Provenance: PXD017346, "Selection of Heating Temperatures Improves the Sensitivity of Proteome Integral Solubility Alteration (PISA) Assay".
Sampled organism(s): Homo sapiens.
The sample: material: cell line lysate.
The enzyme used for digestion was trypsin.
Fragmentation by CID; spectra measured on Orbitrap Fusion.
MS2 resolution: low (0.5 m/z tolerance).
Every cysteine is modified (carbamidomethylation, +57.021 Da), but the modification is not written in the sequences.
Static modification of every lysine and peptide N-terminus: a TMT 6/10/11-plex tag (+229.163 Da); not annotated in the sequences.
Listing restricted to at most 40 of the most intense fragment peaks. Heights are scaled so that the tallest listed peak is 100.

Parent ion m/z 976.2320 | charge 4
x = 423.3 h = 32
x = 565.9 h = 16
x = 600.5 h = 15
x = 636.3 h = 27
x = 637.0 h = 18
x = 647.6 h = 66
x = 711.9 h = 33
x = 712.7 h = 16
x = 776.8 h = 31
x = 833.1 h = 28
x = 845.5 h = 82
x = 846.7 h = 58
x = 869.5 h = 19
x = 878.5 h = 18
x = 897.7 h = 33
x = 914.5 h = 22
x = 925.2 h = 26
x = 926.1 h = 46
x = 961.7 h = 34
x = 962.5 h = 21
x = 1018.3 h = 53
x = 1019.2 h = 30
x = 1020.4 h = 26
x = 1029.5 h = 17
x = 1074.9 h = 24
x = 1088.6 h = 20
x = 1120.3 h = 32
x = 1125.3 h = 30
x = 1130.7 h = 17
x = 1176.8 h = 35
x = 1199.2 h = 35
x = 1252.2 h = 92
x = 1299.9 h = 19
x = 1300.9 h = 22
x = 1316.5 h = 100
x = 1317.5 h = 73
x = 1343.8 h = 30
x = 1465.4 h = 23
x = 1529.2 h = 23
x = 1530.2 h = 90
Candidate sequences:
  ETINNLDTSSSDFTILQEIEEPSLEPENEK with a sodium ion in place of a proton (+21.982 Da) (unlocalised) | uncertain, 40%
Precursor neutral mass: 3900.899 Da
Identified fragments: 845.5 y5 | 423.3 y5^2 | 636.3 y9^2 | 711.9 y10^2 | 833.1 y12^2 | 897.7 y13^2 | 961.7 y14^2 | 1018.3 y15^2 | 1074.9 y16^2 | 1125.3 y17^2 | 1299.9 y20^2 | 914.5 b6 | 1029.5 b7 | 1130.7 b8 | 565.9 b8^2 | 1316.5 b21^2 | 1529.2 b25^2